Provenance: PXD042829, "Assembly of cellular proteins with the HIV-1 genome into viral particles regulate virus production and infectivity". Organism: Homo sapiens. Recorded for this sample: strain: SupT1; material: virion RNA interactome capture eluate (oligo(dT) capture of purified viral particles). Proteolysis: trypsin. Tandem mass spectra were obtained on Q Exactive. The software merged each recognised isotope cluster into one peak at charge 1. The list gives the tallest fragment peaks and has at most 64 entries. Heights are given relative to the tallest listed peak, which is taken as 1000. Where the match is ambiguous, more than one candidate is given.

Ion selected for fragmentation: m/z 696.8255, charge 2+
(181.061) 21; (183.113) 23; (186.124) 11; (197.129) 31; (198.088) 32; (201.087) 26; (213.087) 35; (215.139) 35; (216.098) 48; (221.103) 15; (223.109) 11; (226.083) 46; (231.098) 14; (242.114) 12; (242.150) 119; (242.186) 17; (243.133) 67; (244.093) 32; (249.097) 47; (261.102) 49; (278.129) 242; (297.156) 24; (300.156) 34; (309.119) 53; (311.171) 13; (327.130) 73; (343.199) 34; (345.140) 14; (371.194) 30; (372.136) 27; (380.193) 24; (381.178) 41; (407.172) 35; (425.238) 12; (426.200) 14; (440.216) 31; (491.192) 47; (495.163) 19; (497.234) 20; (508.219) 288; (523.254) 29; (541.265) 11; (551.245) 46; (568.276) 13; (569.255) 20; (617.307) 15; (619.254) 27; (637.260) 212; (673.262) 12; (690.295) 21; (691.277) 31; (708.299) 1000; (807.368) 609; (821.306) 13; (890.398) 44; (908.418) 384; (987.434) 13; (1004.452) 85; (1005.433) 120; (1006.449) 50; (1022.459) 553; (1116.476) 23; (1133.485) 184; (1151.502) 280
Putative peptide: AGLENTVAETECR, probability 99%
Chemical formula: C55H93N17O23S | Monoisotopic mass: 1391.6351 Da | Intensity explained: 88% | Bond coverage: 9 of 12 | Protein match: Keratin, type I cytoskeletal 13 (KRT13, P13646) | Protein positions: 343-355 | Protein's organism: Homo sapiens | Residues the ladder does not order: A1-L3, C12-R13
Identified fragments: 278.13: y2 +CR | 407.17: y3 +E | 508.22: y4 +T | 637.26: y5 +E | 708.30: y6 +A | 807.37: y7 +V | 908.42: y8 +T | 1022.46: y9 +N | 1151.50: y10 +E | 242.15: b3 +AGL | 371.19: b4 +E | 261.10: y2-NH3 | 491.19: y4-NH3 | 619.25: y5-H2O | 690.30: y6-H2O | 691.28: y6-NH3 | 890.40: y8-H2O | 1004.45: y9-H2O | 1005.43: y9-NH3 | 1133.49: y10-H2O | 568.28: b6-H2O | 569.26: b6-NH3 | 343.20: a4 | 198.09: int NT-H2O | 201.09: int AE | 213.09: int ET-H2O | 215.14: int LE-CO | 216.10: int NT | 226.08: int EN-H2O | 231.10: int ET | 243.13: int LE | 244.09: int EN | 300.16: int GLE | 327.13: int ENT-H2O | 345.14: int ENT